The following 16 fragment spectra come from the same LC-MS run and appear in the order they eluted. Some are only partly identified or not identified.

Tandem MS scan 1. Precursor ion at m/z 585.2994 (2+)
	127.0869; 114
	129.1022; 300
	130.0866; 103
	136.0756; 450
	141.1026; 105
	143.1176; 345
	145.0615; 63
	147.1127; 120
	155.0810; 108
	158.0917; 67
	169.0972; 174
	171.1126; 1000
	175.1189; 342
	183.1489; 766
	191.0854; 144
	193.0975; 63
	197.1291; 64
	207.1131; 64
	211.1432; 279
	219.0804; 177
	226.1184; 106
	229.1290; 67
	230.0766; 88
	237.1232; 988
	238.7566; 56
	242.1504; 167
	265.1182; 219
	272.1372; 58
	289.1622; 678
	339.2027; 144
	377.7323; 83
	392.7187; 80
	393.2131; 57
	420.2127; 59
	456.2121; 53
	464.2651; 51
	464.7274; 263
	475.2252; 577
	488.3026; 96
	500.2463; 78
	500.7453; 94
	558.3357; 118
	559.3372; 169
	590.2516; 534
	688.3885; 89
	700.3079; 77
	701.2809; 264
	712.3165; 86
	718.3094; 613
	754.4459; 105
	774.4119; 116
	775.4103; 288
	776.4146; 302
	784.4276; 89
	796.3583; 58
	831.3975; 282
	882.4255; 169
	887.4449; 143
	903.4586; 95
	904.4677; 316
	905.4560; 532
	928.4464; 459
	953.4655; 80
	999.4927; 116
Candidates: {"VAAPIQN[Deamidated]ADNR": "99%"}
Share of listed intensity explained: 54%; Backbone bonds with an ion: 8 of 10; Measured neutral mass: 1168.584 Da
Fragment annotation:
- 175.12: y1 +R
- 289.16: y2 +N
- 475.23: y4 +AD
- 590.25: y5 +N[Deamidated]
- 718.31: y6 +Q
- 831.40: y7 +I
- 928.45: y8 +P
- 464.73: y8^2
- 999.49: y9 +A
- 500.25: y9^2
- 171.11: b2 +VA
- 242.15: b3 +A
- 339.20: b4 +P
- 158.09: y1-NH3
- 272.14: y2-NH3
- 700.31: y6-H2O
- 701.28: y6-NH3
- 456.21: y8-NH3^2
- 143.12: a2
- 141.10: internal AP-CO
- 169.10: internal AP
- 183.15: internal PI-CO
- 211.14: internal PI
- 230.08: internal DN
- 500.75: y9^2 M+1

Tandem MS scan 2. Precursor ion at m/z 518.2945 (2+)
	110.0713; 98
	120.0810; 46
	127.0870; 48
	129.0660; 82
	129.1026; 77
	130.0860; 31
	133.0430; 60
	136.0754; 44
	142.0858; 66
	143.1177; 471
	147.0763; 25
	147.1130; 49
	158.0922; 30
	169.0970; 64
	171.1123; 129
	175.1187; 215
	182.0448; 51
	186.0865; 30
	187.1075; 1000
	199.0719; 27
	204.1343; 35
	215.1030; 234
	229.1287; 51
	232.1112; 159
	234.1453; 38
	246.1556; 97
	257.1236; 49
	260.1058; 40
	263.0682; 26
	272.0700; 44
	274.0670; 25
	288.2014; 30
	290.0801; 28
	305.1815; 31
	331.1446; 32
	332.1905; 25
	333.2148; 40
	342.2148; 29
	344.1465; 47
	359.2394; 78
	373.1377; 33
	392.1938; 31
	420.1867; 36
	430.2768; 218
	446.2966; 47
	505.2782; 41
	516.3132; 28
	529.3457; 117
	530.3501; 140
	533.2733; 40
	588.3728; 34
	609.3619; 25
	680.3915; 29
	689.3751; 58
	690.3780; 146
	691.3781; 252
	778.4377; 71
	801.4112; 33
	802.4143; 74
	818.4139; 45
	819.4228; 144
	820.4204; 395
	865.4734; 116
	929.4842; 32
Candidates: {"AVGGAAYLVSK": "90%"}
Share of listed intensity explained: 19%; Backbone bonds with an ion: 7 of 10; Measured neutral mass: 1034.574 Da
Fragment annotation:
- 147.11: y1 +K
- 234.15: y2 +S
- 333.21: y3 +V
- 446.30: y4 +L
- 609.36: y5 +Y
- 305.18: y5^2
- 680.39: y6 +A
- 865.47: y9 +GGA
- 171.11: b2 +AV
- 129.10: y1-H2O
- 130.09: y1-NH3
- 332.19: y6-NH3^2
- 143.12: a2
- 136.08: imm(Y)

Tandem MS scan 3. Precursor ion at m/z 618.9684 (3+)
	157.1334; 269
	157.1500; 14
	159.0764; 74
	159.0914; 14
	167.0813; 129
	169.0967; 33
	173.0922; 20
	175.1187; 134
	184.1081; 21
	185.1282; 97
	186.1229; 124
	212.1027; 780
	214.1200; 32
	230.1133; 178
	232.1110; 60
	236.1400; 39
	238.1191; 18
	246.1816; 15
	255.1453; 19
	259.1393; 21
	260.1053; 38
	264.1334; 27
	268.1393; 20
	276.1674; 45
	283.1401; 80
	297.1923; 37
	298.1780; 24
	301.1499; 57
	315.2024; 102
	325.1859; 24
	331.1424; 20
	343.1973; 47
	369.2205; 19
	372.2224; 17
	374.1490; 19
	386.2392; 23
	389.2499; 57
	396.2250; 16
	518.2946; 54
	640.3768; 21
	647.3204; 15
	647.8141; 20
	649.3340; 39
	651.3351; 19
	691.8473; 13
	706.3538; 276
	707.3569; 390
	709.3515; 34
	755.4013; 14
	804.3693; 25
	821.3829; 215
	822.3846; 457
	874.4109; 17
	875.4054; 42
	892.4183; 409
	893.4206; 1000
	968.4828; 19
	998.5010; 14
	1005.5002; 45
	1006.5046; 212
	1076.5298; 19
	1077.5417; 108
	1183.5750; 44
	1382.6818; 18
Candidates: {"NVC[Carbamidomethyl]VAQGGAGWDHSGLVK": "90%"}
Share of listed intensity explained: 9%; Backbone bonds with an ion: 8 of 17; Measured neutral mass: 1853.883 Da
Fragment annotation:
- 246.18: y2 +VK
- 640.38: y6
- 755.40: y7 +D
- 998.50: y9 +GW
- 1183.58: y12 +GGA
- 1382.68: y14 +AQ
- 691.85: y14^2
- 821.38: y16^2 +C[Carbamidomethyl]V
- 214.12: b2 +NV
- 374.15: b3 +C[Carbamidomethyl]
- 647.32: y13-H2O^2
- 647.81: y13-NH3^2
- 186.12: a2
- 159.09: imm(W)

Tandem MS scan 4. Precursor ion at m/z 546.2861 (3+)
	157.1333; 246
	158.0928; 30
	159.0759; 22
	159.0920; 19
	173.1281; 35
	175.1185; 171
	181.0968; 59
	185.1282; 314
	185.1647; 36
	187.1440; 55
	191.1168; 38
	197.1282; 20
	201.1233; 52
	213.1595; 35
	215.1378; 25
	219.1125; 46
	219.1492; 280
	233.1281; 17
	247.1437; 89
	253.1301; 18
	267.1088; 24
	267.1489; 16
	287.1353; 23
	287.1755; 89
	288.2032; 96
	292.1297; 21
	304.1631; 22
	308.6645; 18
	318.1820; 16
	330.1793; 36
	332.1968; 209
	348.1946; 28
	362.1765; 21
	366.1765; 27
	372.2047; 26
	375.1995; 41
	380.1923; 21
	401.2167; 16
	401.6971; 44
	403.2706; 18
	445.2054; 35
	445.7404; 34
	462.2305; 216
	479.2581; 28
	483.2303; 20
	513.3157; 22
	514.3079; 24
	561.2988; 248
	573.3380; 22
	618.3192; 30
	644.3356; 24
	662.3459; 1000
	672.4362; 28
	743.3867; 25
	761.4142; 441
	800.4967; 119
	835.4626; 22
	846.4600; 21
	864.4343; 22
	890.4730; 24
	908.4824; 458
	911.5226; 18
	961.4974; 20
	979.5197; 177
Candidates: {"HEIVHN[Deamidated]AYVVADLR": "90%"}
Share of listed intensity explained: 12%; Backbone bonds with an ion: 10 of 13; Measured neutral mass: 1635.836 Da
Fragment annotation:
- 175.12: y1 +R
- 288.20: y2 +L
- 573.34: y5 +VAD
- 287.18: y5^2
- 835.46: y7 +YV
- 267.11: b2 +HE
- 380.19: b3 +I
- 479.26: b4 +V
- 308.66: b5^2 +H
- 366.18: b6^2 +N[Deamidated]
- 401.70: b7^2 +A
- 483.23: b8^2 +Y
- 158.09: y1-NH3
- 362.18: b3-H2O

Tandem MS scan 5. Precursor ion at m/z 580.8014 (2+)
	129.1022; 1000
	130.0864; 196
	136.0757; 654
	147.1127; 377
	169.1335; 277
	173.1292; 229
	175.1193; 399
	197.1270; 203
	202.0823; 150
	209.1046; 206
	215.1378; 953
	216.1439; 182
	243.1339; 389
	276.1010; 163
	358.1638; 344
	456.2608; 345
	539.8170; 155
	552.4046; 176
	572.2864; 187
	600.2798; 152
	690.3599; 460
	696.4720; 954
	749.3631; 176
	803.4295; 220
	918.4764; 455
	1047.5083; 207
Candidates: {"LEDLSFHATK": "99%"}
Share of listed intensity explained: 58%; Backbone bonds with an ion: 6 of 9; Measured neutral mass: 1159.588 Da
Fragment annotation:
- 147.11: y1 +K
- 456.26: y4 +HAT
- 690.36: y6 +SF
- 803.43: y7 +L
- 918.48: y8 +D
- 1047.51: y9 +E
- 243.13: b2 +LE
- 358.16: b3 +D
- 129.10: y1-H2O
- 130.09: y1-NH3
- 215.14: a2
- 572.29: prec-NH3^2
- 209.10: internal HA

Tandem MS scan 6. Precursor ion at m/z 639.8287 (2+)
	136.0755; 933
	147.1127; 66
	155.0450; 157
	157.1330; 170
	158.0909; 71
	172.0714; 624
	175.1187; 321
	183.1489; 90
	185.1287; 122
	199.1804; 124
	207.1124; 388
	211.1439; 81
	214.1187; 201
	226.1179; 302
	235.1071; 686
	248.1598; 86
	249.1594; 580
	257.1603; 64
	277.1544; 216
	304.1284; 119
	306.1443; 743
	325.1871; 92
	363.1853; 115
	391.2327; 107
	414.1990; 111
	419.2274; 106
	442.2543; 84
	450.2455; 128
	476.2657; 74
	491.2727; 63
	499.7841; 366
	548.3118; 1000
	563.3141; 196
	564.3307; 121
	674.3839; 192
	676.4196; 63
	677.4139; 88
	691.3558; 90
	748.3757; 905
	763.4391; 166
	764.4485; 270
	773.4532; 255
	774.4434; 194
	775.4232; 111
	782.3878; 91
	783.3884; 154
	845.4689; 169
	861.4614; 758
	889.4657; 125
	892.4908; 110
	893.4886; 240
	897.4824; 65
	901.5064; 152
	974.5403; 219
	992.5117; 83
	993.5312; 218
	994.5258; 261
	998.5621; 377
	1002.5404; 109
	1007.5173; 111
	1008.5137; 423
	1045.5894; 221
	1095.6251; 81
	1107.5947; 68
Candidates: {"GNVDESLIQFR with an M+1 precursor": "90%"}
Share of listed intensity explained: 18%; Backbone bonds with an ion: 7 of 10; Measured neutral mass: 1277.643 Da (M+1 peak)
Fragment annotation:
- 175.12: y1 +R
- 450.25: y3 +QF
- 676.42: y5 +LI
- 763.44: y6 +S
- 892.49: y7 +E
- 1007.52: y8 +D
- 172.07: b2 +GN
- 158.09: y1-NH3
- 155.05: b2-NH3
- 764.45: y6 M+1
- 893.49: y7 M+1
- 1008.51: y8 M+1

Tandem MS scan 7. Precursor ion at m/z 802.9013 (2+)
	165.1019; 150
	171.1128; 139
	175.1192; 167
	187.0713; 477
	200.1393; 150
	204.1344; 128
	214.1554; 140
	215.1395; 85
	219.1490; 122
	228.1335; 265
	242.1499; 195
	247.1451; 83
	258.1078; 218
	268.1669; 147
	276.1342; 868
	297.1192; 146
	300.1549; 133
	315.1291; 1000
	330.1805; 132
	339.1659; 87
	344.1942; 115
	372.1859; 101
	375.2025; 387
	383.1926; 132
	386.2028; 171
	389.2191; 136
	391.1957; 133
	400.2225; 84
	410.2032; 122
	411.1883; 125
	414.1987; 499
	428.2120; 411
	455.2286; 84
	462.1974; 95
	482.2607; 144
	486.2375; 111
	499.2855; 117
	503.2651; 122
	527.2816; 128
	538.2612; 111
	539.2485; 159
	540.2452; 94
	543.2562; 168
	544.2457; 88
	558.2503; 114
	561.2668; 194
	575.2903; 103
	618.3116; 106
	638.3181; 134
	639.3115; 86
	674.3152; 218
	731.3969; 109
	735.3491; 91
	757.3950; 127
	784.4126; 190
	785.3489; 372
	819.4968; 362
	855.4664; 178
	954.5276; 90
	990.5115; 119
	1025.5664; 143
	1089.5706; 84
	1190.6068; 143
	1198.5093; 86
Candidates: no peptide assigned
Measured neutral mass: 1603.788 Da

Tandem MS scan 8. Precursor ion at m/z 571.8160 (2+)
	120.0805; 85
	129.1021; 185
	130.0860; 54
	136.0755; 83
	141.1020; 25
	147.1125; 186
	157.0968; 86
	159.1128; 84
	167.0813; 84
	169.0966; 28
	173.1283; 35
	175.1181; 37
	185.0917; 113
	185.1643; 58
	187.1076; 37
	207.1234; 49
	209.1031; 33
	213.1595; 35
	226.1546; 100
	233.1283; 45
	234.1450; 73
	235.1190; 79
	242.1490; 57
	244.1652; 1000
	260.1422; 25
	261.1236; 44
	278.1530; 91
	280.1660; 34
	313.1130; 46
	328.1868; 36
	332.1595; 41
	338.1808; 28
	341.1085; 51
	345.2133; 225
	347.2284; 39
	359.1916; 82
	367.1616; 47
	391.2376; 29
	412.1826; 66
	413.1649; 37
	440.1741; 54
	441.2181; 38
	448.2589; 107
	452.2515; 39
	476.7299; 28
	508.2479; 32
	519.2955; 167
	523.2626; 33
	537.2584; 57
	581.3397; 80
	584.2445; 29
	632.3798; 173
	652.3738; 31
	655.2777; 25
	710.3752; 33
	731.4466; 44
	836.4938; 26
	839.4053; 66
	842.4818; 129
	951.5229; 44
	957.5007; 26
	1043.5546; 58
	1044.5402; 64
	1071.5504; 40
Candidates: {"VSD[Dehydrated]QVIAGLMK": "65%", "VS[Dehydrated]DQVIAGLMK": "25%"}
These differ only in where the modification sits.
Measured neutral mass: 1141.617 Da
Fragment annotation, taking the likeliest candidate:
- 147.11: y1 +K
- 278.15: y2 +M
- 391.24: y3 +L
- 448.26: y4 +G
- 519.30: y5 +A
- 632.38: y6 +I
- 731.45: y7 +V
- 1043.55: y10 +SD[Dehydrated]Q
- 187.11: b2 +VS
- 412.18: b4 +D[Dehydrated]Q
- 129.10: y1-H2O
- 130.09: y1-NH3
- 260.14: y2-H2O
- 261.12: y2-NH3
- 842.48: y8-NH3
- 169.10: b2-H2O
- 159.11: a2
- 242.15: internal IAG
- 313.11: internal SD[Dehydrated]Q

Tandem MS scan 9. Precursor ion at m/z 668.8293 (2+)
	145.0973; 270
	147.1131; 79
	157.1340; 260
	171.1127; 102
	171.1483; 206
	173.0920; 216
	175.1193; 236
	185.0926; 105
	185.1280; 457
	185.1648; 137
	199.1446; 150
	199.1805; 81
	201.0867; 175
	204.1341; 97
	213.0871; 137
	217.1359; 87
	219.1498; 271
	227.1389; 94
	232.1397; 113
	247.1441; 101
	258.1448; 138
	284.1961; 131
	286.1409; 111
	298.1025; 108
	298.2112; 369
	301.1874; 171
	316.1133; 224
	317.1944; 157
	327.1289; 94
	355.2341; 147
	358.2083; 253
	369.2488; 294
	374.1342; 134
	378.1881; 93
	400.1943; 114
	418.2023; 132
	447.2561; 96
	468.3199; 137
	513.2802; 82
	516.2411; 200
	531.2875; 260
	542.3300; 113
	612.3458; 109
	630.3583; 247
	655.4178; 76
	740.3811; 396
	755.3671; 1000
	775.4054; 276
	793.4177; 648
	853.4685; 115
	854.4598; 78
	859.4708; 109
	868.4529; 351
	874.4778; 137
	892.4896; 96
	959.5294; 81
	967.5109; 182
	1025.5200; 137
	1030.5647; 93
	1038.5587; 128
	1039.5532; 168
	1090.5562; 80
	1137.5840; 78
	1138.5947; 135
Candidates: no confident match
Measured neutral mass: 1335.644 Da

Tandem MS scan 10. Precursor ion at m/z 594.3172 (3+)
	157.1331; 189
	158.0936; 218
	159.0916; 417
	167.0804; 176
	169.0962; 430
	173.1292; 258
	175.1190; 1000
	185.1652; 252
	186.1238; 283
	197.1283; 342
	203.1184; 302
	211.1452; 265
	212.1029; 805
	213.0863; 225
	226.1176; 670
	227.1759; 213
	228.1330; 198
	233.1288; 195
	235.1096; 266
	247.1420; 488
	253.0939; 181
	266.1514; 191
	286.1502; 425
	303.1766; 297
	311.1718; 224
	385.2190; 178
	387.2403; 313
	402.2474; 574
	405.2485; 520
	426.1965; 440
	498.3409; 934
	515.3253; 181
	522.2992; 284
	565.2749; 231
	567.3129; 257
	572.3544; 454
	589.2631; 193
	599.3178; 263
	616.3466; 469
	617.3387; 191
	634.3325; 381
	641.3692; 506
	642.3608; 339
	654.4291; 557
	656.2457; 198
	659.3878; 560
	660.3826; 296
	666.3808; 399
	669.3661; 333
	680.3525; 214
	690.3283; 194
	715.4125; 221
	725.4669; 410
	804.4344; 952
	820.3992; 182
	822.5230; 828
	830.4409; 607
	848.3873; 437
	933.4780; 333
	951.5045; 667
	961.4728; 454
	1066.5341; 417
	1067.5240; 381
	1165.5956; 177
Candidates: {"KLYPNVDFYS[Dehydrated]GIVQR": "85%", "other": "15%"}
Share of listed intensity explained: 39%; Backbone bonds with an ion: 11 of 14; Measured neutral mass: 1779.930 Da
Fragment annotation:
- 175.12: y1 +R
- 303.18: y2 +Q
- 402.25: y3 +V
- 515.33: y4 +I
- 572.35: y5 +G
- 641.37: y6 +S[Dehydrated]
- 804.43: y7 +Y
- 951.50: y8 +F
- 1066.53: y9 +D
- 1165.60: y10 +V
- 405.25: b3 +KLY
- 616.35: b5 +PN
- 715.41: b6 +V
- 830.44: b7 +D
- 158.09: y1-NH3
- 286.15: y2-NH3
- 385.22: y3-NH3
- 933.48: y8-H2O
- 387.24: b3-H2O
- 599.32: b5-NH3
- 311.17: internal PNV
- 426.20: internal PNVD

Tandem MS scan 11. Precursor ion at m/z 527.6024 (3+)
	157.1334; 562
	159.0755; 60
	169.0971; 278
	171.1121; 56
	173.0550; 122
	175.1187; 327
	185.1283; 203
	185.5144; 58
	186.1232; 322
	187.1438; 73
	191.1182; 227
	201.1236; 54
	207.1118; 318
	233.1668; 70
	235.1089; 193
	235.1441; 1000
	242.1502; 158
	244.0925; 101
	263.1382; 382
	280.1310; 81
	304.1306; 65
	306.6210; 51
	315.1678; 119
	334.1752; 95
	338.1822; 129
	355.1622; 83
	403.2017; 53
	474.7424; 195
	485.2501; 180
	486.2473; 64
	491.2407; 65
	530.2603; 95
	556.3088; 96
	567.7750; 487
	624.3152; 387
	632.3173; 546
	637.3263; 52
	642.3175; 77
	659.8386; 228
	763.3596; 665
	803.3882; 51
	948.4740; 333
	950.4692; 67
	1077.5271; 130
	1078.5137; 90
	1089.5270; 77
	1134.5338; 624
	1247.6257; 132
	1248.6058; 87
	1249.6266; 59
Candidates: {"VYALGEK[Carbamidomethyl]MFFYR": "90%"}
Share of listed intensity explained: 75%; Backbone bonds with an ion: 10 of 11; Measured neutral mass: 1579.785 Da
Fragment annotation:
- 175.12: y1 +R
- 338.18: y2 +Y
- 485.25: y3 +F
- 632.32: y4 +F
- 763.36: y5 +M
- 948.47: y6 +K[Carbamidomethyl]
- 474.74: y6^2
- 1077.53: y7 +E
- 1134.53: y8 +G
- 567.78: y8^2
- 1247.63: y9 +L
- 624.32: y9^2
- 659.84: y10^2 +A
- 263.14: b2 +VY
- 334.18: b3 +A
- 530.26: y7-H2O^2
- 235.14: a2
- 157.13: internal AL-CO
- 171.11: internal LG
- 185.13: internal AL
- 207.11: internal YA-CO
- 235.11: internal YA
- 242.15: internal ALG
- 315.17: internal EK[Carbamidomethyl]

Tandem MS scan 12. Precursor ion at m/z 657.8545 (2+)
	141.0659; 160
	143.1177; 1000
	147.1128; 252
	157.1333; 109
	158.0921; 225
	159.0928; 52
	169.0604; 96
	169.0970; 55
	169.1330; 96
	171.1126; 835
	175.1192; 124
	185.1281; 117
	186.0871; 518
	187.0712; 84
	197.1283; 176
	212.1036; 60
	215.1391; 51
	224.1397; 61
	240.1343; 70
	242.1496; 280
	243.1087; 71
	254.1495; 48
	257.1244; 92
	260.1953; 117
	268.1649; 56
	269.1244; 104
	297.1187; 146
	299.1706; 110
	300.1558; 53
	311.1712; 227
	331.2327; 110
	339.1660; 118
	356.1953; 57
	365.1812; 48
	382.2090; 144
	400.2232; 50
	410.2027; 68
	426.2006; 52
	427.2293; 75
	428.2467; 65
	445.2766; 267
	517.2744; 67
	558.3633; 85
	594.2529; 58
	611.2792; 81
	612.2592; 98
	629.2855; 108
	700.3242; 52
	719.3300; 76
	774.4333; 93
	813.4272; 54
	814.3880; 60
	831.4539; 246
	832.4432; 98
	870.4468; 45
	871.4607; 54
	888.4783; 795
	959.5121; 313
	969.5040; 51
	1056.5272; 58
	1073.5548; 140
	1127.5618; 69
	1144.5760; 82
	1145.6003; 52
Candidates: {"GLANAGGDTINAIK": "99%"}
Share of listed intensity explained: 71%; Backbone bonds with an ion: 11 of 13; Measured neutral mass: 1313.694 Da
Fragment annotation:
- 147.11: y1 +K
- 260.20: y2 +I
- 331.23: y3 +A
- 445.28: y4 +N
- 558.36: y5 +I
- 774.43: y7 +DT
- 831.45: y8 +G
- 888.48: y9 +G
- 959.51: y10 +A
- 1073.55: y11 +N
- 171.11: b2 +GL
- 242.15: b3 +A
- 356.20: b4 +N
- 427.23: b5 +A
- 428.25: y4-NH3
- 871.46: y9-NH3
- 1056.53: y11-NH3
- 1127.56: y12-NH3
- 224.14: b3-H2O
- 339.17: b4-NH3
- 410.20: b5-NH3
- 143.12: a2
- 157.13: internal LA-CO
- 158.09: internal AN-CO
- 185.13: internal LA
- 186.09: internal AN
- 197.13: internal TI-H2O
- 215.14: internal TI
- 243.11: internal NAG
- 257.12: internal ANA
- 299.17: internal LAN

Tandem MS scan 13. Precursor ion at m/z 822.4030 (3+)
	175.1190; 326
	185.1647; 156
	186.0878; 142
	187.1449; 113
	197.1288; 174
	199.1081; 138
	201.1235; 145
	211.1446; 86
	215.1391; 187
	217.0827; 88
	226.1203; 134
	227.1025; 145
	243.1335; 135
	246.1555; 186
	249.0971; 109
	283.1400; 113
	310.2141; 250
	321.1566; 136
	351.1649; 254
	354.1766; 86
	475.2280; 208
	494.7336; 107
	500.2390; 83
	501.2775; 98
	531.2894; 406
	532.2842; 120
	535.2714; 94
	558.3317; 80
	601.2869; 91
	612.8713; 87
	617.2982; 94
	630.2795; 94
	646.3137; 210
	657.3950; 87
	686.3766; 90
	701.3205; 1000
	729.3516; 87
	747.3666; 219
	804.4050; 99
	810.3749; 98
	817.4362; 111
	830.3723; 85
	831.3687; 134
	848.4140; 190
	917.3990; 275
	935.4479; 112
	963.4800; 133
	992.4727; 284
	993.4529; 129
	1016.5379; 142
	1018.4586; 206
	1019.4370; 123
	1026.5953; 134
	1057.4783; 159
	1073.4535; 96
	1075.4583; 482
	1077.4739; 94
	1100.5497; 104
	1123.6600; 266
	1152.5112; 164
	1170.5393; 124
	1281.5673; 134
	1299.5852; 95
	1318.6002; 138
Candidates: {"GAGYTLGTLEAIEIGTSEPEGGDRA with an M+1 precursor": "90%"}
Share of listed intensity explained: 32%; Backbone bonds with an ion: 9 of 24; Measured neutral mass: 2464.187 Da (M+1 peak)
Fragment annotation:
- 246.16: y2 +RA
- 475.23: y5 +GGD
- 701.32: y7 +PE
- 351.16: y7^2
- 830.37: y8 +E
- 917.40: y9 +S
- 1018.46: y10 +T
- 1075.46: y11 +G
- 186.09: b3 +GAG
- 963.48: b10
- 1170.54: y12-H2O
- 1299.59: y13-H2O
- 831.37: y8 M+1

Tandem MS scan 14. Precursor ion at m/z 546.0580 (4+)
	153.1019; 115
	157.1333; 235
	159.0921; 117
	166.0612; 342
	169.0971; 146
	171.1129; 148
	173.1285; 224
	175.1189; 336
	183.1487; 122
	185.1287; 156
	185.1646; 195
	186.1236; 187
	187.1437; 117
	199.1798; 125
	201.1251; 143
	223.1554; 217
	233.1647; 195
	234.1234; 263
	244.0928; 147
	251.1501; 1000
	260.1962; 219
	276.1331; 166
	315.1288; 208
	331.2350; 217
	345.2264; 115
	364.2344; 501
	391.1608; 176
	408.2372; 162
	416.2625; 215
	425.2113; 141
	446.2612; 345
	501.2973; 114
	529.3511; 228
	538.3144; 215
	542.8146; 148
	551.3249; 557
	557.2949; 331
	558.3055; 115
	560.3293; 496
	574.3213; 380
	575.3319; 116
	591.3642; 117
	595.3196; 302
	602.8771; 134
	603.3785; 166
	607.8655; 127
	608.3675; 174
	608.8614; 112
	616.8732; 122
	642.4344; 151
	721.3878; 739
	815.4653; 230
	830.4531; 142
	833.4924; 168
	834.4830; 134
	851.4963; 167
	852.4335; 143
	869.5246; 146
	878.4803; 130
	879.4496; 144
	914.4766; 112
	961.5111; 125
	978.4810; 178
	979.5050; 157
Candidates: {"IHIINLEK[Carbamidomethyl]TLPMFQDALK": "70%", "other": "30%"}
Measured neutral mass: 2180.203 Da
Fragment annotation:
- 260.20: y2 +LK
- 331.24: y3 +A
- 446.26: y4 +D
- 574.32: y5 +Q
- 721.39: y6 +F
- 852.43: y7 +M
- 251.15: b2 +IH
- 364.23: b3 +I
- 591.36: b5 +IN
- 833.49: b7 +LE
- 560.33: b9^2 +K[Carbamidomethyl]T
- 616.87: b10^2 +L
- 961.51: b16^2
- 557.29: y5-NH3
- 815.47: b7-H2O
- 408.24: b7-H2O^2
- 501.30: b8-NH3^2
- 551.32: b9-H2O^2
- 607.87: b10-H2O^2
- 608.37: b10-NH3^2
- 223.16: a2
- 157.13: internal AL-CO
- 185.13: internal AL
- 244.09: internal QD
- 276.13: internal FQ
- 315.13: internal QDA
- 391.16: internal FQD

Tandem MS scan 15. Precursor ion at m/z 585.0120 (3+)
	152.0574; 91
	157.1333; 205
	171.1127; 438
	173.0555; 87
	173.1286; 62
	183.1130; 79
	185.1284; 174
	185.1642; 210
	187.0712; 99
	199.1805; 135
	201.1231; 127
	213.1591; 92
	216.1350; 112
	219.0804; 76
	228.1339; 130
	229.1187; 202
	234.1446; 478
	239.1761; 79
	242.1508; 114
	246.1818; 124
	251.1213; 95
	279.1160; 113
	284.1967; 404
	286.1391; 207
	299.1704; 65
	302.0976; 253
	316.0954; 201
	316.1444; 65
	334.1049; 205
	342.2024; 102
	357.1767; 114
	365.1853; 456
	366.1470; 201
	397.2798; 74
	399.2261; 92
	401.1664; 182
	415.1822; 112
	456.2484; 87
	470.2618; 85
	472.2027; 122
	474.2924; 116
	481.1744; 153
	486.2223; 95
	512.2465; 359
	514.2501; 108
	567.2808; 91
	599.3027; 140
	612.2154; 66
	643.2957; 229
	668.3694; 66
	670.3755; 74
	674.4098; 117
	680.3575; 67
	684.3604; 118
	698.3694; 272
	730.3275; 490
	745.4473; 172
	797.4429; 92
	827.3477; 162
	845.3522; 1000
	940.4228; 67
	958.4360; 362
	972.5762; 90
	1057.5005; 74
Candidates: {"ALGIGAQGLGGLATVLDVK": "90%"}
Share of listed intensity explained: 11%; Backbone bonds with an ion: 8 of 18; Measured neutral mass: 1752.014 Da
Fragment annotation:
- 246.18: y2 +VK
- 474.29: y4 +LD
- 674.41: y6 +TV
- 745.45: y7 +A
- 972.58: y10 +GGL
- 185.13: b2 +AL
- 242.15: b3 +G
- 668.37: b8
- 157.13: a2

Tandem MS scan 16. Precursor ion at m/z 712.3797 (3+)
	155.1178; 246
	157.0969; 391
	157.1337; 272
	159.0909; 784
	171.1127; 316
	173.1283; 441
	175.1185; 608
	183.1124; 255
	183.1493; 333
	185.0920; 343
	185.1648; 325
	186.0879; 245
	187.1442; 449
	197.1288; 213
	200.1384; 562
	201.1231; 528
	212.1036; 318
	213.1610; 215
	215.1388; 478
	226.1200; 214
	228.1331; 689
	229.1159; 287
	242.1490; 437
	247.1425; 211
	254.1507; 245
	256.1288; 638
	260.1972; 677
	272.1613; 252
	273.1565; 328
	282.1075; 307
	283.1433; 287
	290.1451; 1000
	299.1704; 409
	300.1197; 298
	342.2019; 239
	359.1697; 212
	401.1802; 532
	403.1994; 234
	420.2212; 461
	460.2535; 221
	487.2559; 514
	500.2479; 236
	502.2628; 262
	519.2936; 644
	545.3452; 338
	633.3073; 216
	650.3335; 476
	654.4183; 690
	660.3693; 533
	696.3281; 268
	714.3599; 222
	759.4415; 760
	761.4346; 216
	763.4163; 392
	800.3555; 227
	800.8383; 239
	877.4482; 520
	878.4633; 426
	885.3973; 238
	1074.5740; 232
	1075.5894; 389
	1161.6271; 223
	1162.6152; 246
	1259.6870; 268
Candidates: {"[Carbamidomethyl]-SKFVMLNPSDSIVDWVLK": "45%", "SK[Carbamidomethyl]FVMLNPSDSIVDWVLK": "30%", "other": "25%"}
These differ only in where the modification sits.
Measured neutral mass: 2134.117 Da
Fragment annotation, taking the likeliest candidate:
- 260.20: y2 +LK
- 545.35: y4 +WV
- 660.37: y5 +D
- 759.44: y6 +V
- 1074.57: y9 +DSI
- 1161.63: y10 +S
- 273.16: b2 +[Carbamidomethyl]-SK
- 420.22: b3 +F
- 519.29: b4 +V
- 650.33: b5 +M
- 763.42: b6 +L
- 256.13: b2-NH3
- 403.20: b3-NH3
- 502.26: b4-NH3
- 633.31: b5-NH3
- 282.11: internal PSD-H2O
- 300.12: internal PSD
- 401.18: internal VDW
- 500.25: internal VDWV
- 159.09: imm(W)

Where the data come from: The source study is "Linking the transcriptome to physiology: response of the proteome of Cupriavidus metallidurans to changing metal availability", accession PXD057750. The sample was obtained from Cupriavidus metallidurans CH34. Recorded for this sample: medium: Tris-buffered mineral salt medium with sodium gluconate. Cleavage enzyme: trypsin. Setup: Orbitrap Exploris 480, HCD.